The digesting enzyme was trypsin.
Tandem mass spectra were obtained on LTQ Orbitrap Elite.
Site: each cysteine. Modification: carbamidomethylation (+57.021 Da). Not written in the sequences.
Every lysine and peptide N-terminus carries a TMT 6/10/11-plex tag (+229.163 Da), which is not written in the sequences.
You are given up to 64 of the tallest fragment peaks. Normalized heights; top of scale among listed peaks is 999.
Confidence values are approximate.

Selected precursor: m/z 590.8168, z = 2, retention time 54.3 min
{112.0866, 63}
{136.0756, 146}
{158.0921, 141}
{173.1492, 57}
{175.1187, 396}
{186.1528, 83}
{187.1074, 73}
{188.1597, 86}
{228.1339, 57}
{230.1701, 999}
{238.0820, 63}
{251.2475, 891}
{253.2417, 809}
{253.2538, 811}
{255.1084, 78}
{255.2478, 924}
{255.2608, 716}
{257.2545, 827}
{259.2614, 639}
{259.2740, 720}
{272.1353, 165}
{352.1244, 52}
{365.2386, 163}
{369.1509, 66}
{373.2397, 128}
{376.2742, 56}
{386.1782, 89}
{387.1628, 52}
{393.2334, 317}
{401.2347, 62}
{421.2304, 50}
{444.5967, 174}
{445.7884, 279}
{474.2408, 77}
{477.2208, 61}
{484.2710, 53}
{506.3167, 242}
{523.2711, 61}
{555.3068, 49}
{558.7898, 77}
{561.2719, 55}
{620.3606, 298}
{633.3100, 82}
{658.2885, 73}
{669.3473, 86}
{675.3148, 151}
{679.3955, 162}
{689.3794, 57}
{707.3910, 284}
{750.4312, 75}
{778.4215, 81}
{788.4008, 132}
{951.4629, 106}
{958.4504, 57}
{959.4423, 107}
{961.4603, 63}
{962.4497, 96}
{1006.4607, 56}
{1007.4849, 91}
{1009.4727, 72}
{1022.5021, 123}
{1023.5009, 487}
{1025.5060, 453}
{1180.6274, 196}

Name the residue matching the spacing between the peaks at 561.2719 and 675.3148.
The gap comes to 114.0429. The residue that fits is asparagine (N), residue mass 114.0429.

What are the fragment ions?
y1 (175.1187); y4 (474.2408); y5 (561.2719); y6 (675.3148); y7 (788.4008); b1 (393.2334); b2 (506.3167); b3 (620.3606); b4 (707.3910); b5 (778.4215); y1-NH3 (158.0921); y2-NH3 (272.1353); y3-NH3 (386.1782); y6-NH3 (658.2885); b4-H2O (689.3794); a1 (365.2386); a4 (679.3955); a5 (750.4312); prec (1180.6274); int. NSAN (387.1628); immonium R-NH3 (112.0866); immonium Y (136.0756); whole tag (230.1701)

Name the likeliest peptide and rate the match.
YLNSANNR
Match confidence: 0.99
Runners-up: -

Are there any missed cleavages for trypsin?
Missed sites: 0.

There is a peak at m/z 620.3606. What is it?
m/z 620.3606 is assigned as b3, that is, the first 3 residues (YLN), charge 1+.